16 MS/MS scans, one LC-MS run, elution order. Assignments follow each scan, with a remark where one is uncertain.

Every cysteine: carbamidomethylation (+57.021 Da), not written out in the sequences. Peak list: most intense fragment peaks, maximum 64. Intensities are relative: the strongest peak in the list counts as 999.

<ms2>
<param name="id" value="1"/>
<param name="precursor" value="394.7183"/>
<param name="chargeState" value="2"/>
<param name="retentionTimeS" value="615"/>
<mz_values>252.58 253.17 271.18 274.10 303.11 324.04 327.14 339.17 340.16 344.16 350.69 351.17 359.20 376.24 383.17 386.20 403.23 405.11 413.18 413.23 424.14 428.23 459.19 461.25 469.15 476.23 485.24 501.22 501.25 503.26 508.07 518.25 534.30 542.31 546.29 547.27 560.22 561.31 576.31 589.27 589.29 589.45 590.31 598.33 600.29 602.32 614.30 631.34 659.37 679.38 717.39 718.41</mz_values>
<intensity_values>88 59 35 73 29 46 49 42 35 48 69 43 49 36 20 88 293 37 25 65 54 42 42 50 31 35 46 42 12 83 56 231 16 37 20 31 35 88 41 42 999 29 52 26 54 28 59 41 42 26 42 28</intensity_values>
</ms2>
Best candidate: AKADLDR (99%)
PTMs: none | Chemical formula: C32H57N11O12 | Explained intensity: 51% | Measured neutral mass: 787.422 Da
Ion assignments:
403.23	y3
518.25	y4
589.29	y5
717.39	y6
359.20	y6^2
271.18	b3
386.20	b4
614.30	b6
501.22	y4-NH3
253.17	b3-H2O

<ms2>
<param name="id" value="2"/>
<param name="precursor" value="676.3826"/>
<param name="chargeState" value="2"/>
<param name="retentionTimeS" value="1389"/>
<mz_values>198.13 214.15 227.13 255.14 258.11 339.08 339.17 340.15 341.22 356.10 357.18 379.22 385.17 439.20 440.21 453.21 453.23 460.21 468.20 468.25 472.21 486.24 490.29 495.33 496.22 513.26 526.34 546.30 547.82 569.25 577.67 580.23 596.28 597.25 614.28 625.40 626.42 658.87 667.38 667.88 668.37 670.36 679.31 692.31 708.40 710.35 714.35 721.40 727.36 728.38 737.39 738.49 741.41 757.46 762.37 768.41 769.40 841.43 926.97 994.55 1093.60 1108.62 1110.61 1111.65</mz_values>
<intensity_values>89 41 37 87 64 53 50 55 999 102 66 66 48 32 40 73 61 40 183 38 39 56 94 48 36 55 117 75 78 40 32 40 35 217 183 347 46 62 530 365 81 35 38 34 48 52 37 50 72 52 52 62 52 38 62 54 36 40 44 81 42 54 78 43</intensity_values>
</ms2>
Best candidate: QIDQEIVGKPPK (99%)
PTMs: none | Chemical formula: C60H102N16O19 | Explained intensity: 60% | Measured neutral mass: 1350.751 Da
Ion assignments:
341.22	y3
526.34	y5
625.40	y6
738.49	y7
1110.61	y10
357.18	b3
614.28	b5
727.36	b6
1108.62	b10
1093.60	y10-NH3
339.17	b3-H2O
340.15	b3-NH3
468.20	b4-NH3
596.28	b5-H2O
597.25	b5-NH3
214.15	a2
667.38	precursor-H2O^2
667.88	precursor-NH3^2
258.11	int QE

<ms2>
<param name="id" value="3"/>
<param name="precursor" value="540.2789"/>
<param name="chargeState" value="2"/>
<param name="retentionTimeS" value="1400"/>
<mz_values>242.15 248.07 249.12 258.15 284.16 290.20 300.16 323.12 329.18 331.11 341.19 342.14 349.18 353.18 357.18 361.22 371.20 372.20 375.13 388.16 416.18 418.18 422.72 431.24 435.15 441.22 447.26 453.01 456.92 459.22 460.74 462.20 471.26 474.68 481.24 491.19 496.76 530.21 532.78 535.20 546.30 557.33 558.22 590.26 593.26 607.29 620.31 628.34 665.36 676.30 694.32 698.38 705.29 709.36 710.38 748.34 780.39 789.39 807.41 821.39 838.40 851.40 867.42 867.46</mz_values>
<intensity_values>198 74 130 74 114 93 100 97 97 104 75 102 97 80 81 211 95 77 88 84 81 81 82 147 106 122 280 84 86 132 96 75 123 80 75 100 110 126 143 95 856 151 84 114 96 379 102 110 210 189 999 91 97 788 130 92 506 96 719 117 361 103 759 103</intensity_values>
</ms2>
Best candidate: AGLEYGQVSR (90%)
PTMs: none | Chemical formula: C46H74N14O16 | Explained intensity: 22% | Measured neutral mass: 1078.543 Da
Ion assignments:
361.22	y3
546.30	y5
709.36	y6
838.40	y7
242.15	b3
353.18	b4-H2O
300.16	int GLE

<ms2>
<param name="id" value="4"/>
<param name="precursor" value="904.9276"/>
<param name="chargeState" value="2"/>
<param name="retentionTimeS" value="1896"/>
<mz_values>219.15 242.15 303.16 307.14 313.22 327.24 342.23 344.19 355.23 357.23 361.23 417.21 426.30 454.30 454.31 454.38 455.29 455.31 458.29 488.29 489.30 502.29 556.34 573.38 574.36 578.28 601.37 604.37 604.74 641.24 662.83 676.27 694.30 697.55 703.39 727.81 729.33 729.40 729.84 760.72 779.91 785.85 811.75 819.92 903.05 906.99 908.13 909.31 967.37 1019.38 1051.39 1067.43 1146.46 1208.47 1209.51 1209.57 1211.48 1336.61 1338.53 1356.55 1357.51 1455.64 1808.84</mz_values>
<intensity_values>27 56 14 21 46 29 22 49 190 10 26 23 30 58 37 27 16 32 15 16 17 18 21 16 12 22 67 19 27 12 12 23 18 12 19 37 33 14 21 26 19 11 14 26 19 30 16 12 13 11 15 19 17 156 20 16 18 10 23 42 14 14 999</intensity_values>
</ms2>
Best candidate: AAVIVFPGSNCDRDCK (90%)
PTMs: only the fixed ones | Chemical formula: C75H121N23O25S2 | Explained intensity: 64% | Measured neutral mass: 1807.841 Da
Ion assignments:
307.14	y2
578.28	y4
967.37	y7
1208.47	y10
604.74	y10^2
727.81	y12^2
242.15	b3
355.23	b4
454.30	b5
601.37	b6
676.27	y5-NH3
1338.53	y11-NH3
327.24	a4
426.30	a5
1808.84	precursor

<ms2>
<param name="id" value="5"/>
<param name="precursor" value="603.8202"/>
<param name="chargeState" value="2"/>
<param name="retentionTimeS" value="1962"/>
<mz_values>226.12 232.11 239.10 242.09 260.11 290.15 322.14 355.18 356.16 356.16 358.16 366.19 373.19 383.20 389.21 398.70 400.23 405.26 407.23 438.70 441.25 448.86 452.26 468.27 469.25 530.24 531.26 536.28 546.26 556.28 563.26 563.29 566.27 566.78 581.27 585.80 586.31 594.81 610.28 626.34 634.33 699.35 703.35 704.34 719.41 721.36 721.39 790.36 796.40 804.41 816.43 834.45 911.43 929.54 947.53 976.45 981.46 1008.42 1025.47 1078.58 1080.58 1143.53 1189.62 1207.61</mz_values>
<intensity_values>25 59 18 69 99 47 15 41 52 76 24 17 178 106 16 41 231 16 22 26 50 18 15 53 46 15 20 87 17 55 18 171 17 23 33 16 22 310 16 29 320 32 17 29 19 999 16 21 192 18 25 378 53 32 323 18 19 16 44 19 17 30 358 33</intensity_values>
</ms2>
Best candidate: QMLLSAYPQR (99%)
PTMs: none | Chemical formula: C53H87N15O15S | Explained intensity: 70% | Measured neutral mass: 1205.626 Da
Ion assignments:
400.23	y3
563.29	y4
634.33	y5
721.36	y6
834.45	y7
947.53	y8
1078.58	y9
260.11	b2
373.19	b3
383.20	y3-NH3
546.26	y4-NH3
703.35	y6-H2O
704.34	y6-NH3
816.43	y7-H2O
929.54	y8-H2O
242.09	b2-H2O
355.18	b3-H2O
356.16	b3-NH3
468.27	b4-H2O
469.25	b4-NH3
556.28	b5-NH3
626.34	b6-H2O
232.11	a2
594.81	precursor-H2O^2

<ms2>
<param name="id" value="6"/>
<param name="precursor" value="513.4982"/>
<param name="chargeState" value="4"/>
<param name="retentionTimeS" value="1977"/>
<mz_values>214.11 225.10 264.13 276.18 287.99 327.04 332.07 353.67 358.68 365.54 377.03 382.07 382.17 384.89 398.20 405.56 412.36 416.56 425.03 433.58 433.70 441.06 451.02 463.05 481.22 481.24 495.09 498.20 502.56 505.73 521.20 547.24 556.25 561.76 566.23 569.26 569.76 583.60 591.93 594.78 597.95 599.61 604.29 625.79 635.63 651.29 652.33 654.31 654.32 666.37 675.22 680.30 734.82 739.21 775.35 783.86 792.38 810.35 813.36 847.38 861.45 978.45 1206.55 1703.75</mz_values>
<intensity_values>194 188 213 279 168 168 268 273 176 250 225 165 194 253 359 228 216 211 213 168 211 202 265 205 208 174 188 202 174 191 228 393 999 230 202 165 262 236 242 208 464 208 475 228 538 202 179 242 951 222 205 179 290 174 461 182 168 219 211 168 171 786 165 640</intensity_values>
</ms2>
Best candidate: FLSHVCTLDWHVEHDR (90%)
PTMs: only the fixed ones | Chemical formula: C91H131N27O26S | Explained intensity: 27% | Measured neutral mass: 2049.964 Da
Ion assignments:
214.11	y3^2
556.25	y4
792.38	y6
978.45	y7
547.24	y8^2
1206.55	y9
654.31	y10^2
783.86	y12^2
1703.75	y13
775.35	y6-NH3
481.22	y7-NH3^2
594.78	y9-H2O^2

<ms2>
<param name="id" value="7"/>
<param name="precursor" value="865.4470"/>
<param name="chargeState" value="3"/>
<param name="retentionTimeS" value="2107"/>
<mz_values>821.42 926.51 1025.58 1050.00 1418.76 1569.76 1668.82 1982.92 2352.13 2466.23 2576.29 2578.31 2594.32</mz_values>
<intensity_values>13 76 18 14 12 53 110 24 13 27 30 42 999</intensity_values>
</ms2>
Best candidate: KLGSLIMSCADQHQVPAGGALAVDR (60%)
Measured neutral mass: 2593.319 Da
Ion assignments:
926.51	y10
1025.58	y11
1418.76	y14
1982.92	y19
2466.23	y24
1569.76	b14
1668.82	b15
2594.32	precursor

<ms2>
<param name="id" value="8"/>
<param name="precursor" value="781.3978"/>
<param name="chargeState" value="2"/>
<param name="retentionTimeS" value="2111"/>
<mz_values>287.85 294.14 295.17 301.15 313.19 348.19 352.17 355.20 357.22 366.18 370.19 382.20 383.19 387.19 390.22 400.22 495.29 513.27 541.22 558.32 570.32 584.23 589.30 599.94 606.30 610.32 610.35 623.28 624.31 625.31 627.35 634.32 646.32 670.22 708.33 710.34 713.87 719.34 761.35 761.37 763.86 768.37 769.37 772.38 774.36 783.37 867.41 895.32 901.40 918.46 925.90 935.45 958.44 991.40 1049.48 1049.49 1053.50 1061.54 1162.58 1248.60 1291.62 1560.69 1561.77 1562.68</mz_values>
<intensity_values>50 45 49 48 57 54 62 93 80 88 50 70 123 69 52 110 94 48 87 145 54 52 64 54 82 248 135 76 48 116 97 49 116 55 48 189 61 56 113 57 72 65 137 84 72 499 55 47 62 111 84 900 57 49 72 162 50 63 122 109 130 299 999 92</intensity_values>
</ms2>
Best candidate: QALSLNPQDAETFK (90%)
PTMs: none | Chemical formula: C68H108N18O24 | Explained intensity: 30% | Measured neutral mass: 1560.781 Da
Ion assignments:
710.34	y6
935.45	y8
1049.49	y9
1162.58	y10
625.31	y11^2
313.19	b3
400.22	b4
627.35	b6
383.19	b4-NH3
495.29	b5-H2O
610.32	b6-NH3
541.22	int PQDAE

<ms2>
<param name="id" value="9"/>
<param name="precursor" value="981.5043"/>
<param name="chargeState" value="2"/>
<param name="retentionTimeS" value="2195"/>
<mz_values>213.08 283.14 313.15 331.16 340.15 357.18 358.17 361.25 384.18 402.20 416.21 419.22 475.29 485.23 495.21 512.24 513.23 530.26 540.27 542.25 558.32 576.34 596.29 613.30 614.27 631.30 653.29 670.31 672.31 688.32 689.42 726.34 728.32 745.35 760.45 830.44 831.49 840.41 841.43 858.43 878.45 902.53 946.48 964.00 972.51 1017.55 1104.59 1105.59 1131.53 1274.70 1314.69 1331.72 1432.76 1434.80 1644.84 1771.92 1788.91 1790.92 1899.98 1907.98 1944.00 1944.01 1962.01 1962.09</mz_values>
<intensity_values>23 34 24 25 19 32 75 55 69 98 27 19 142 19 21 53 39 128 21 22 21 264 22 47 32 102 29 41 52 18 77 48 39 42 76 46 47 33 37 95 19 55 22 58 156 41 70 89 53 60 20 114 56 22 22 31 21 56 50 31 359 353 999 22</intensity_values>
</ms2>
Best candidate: DAETLTRALAEM(ox)DLGALR (55%)
Measured neutral mass: 1960.994 Da
Ion assignments:
1104.59	y10
1331.72	y12
1432.76	y13
530.26	b5
631.30	b6
858.43	b8
1314.69	y12-NH3
512.24	b5-H2O
613.30	b6-H2O
840.41	b8-H2O
841.43	b8-NH3
830.44	a8
972.51	precursor-H2O^2
1962.01	precursor
1105.59	y10 M+1

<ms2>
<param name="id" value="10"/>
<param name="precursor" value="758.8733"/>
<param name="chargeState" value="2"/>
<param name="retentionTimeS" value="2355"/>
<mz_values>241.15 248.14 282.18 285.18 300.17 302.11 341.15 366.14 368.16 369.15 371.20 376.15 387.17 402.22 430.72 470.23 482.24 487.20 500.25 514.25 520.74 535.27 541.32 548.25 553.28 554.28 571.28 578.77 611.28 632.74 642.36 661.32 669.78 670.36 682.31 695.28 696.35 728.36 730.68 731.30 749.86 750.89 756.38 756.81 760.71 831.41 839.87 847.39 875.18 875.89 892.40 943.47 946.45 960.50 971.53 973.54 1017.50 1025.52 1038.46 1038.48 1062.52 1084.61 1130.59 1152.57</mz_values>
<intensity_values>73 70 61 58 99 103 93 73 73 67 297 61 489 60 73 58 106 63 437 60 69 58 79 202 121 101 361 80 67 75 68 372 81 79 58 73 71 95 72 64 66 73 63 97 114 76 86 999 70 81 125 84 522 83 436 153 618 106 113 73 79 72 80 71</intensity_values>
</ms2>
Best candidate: EAWLAVGELGGGDSR (90%)
PTMs: none | Chemical formula: C65H101N19O23 | Explained intensity: 50% | Measured neutral mass: 1515.732 Da
Ion assignments:
548.25	y6
661.32	y7
847.39	y9
946.45	y10
1017.50	y11
1130.59	y12
387.17	b3
500.25	b4
571.28	b5
670.36	b6
369.15	b3-H2O
482.24	b4-H2O
553.28	b5-H2O
749.86	precursor-H2O^2

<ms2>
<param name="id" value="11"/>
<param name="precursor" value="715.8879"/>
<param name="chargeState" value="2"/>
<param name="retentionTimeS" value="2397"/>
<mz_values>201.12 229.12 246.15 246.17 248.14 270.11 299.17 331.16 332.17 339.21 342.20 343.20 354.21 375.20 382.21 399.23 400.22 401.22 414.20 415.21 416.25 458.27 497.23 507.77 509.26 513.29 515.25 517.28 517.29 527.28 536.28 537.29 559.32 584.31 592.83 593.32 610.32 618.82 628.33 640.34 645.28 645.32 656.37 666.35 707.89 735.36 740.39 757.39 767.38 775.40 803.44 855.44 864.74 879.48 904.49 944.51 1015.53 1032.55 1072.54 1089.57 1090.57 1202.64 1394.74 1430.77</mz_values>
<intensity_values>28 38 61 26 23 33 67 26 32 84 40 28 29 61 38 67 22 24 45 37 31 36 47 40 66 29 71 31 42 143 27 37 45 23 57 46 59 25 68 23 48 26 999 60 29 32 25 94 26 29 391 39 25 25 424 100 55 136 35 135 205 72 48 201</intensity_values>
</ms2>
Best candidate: IDIGQTFPLAEAR (99%)
PTMs: none | Chemical formula: C64H103N17O20 | Explained intensity: 67% | Measured neutral mass: 1429.761 Da
Ion assignments:
246.15	y2
375.20	y3
559.32	y5
656.37	y6
803.44	y7
904.49	y8
1032.55	y9
1089.57	y10
1202.64	y11
229.12	b2
342.20	b3
527.28	b5
628.33	b6
775.40	b7
507.77	y9-H2O^2
1072.54	y10-NH3
536.28	y10-H2O^2
592.83	y11-H2O^2
593.32	y11-NH3^2
610.32	b6-H2O
757.39	b7-H2O
201.12	a2
1430.77	precursor
299.17	int IGQ
400.22	int IGQT
414.20	int DIGQ

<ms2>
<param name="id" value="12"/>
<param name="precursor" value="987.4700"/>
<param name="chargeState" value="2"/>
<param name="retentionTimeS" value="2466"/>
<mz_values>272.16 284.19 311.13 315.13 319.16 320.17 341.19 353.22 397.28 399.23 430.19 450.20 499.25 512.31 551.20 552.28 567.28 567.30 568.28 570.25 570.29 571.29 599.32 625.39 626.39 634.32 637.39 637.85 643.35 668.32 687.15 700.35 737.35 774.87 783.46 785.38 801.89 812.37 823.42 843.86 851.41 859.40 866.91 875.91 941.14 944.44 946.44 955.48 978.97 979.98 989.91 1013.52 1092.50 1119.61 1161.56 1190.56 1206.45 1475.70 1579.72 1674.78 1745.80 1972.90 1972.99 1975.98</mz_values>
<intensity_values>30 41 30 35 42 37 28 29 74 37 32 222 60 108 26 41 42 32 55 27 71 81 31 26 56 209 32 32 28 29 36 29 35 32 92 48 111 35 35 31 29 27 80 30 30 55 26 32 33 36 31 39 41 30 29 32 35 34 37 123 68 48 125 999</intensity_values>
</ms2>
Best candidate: DIAQAAGM(ox)STGAVFASFADK (90%)
PTMs: oxidation on M8 | Chemical formula: C85H132N22O30S | Explained intensity: 14% | Measured neutral mass: 1972.925 Da
Ion assignments:
567.28	y5
785.38	y7
955.48	y9
1475.70	y15
1674.78	y17
1745.80	y18
499.25	b5
570.29	b6
552.28	b6-H2O
272.16	a3
978.97	precursor-NH3^2

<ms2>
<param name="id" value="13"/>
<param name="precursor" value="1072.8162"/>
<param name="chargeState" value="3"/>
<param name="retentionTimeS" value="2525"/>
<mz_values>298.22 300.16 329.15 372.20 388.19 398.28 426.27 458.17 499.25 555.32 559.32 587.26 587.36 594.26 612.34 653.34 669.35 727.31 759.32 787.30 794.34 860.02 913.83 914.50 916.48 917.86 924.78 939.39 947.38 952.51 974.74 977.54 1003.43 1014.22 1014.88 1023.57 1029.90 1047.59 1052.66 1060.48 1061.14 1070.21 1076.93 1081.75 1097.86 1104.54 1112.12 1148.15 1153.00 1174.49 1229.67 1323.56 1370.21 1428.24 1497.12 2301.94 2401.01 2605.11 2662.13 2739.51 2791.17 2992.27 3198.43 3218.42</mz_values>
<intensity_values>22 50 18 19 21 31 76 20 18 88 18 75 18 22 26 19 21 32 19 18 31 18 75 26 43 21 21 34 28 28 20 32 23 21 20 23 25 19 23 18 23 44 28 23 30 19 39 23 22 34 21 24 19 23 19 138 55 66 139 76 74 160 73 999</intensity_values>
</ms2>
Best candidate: LIAQEGGFVYDADSYADDLPYWDDQHGR (90%)
PTMs: none | Chemical formula: C144H198N36O49 | Explained intensity: 27% | Measured neutral mass: 3215.427 Da
Ion assignments:
727.31	y6
587.26	y9^2
794.34	y13^2
2301.94	y19
2401.01	y20
2662.13	y23
2791.17	y24
298.22	b3
426.27	b4
555.32	b5
612.34	b6
669.35	b7
2605.11	b23
1003.43	y17-H2O^2
398.28	a4
329.15	int AQE

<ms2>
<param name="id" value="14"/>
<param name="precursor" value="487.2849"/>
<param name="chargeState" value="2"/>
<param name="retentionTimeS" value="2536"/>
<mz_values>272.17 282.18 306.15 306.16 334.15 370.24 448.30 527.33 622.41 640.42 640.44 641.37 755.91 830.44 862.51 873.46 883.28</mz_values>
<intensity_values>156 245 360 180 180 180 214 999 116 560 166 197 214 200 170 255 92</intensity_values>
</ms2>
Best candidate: FWIPLAAR (90%)
PTMs: none | Chemical formula: C49H72N12O9 | Explained intensity: 48% | Measured neutral mass: 972.555 Da
Ion assignments:
527.33	y5
640.42	y6
334.15	b2
306.16	a2
282.18	int PLA

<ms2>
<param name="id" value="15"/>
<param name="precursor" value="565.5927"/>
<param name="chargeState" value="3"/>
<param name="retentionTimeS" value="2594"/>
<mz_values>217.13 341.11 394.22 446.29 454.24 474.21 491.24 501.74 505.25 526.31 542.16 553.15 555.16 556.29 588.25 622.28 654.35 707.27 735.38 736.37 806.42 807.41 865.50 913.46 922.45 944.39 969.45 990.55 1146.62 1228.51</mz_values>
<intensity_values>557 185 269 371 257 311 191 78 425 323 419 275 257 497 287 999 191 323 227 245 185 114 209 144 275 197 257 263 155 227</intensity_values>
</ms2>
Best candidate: MDDAGASLQAIMAGMGR (90%)
PTMs: none | Chemical formula: C67H115N21O24S3 | Explained intensity: 22% | Measured neutral mass: 1693.756 Da
Ion assignments:
491.24	y5
622.28	y6
735.38	y7
806.42	y8
474.21	y5-NH3

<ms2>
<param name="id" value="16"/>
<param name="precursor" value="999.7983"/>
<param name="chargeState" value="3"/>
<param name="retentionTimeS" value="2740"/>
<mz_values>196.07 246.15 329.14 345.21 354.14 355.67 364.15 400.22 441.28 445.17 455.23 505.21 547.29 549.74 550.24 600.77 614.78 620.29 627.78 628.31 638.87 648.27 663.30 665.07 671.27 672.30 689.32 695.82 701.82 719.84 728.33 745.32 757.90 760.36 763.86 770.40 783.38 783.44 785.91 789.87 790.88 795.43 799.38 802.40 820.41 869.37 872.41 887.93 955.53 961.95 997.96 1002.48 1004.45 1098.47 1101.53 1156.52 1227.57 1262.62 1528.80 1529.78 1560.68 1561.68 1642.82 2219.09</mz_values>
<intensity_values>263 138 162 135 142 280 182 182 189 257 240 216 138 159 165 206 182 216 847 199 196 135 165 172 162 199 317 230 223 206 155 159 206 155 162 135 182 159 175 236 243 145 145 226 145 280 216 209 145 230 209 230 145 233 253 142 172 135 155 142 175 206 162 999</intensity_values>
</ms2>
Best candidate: DAHPM(ox)AVMTGAVGALSAFYSDSINVDDAR (50%) or DAHPMAVM(ox)TGAVGALSAFYSDSINVDDAR (40%)
Same sequence; the site is what is uncertain.
Measured neutral mass: 2996.373 Da
Ion assignments, taking the likeliest candidate:
246.15	y2
689.32	y6
802.40	y7
1004.45	y9
869.37	b8
1098.47	b11
549.74	b11^2
627.78	b13^2
663.30	b14^2
719.84	b15^2
872.41	b18^2
672.30	y6-NH3
728.33	y13-NH3^2
505.21	b10-H2O^2
789.87	b17-H2O^2
329.14	int NVD
550.24	b11^2 M+1

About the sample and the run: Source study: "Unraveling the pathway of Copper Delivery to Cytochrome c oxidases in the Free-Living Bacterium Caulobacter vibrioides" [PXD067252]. Origin (species): Caulobacter vibrioides NA1000. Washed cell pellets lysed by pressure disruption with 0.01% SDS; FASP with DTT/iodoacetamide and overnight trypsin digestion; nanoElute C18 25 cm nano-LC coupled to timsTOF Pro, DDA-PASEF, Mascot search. Digestion of the proteins employed trypsin. Data acquired on timsTOF Pro.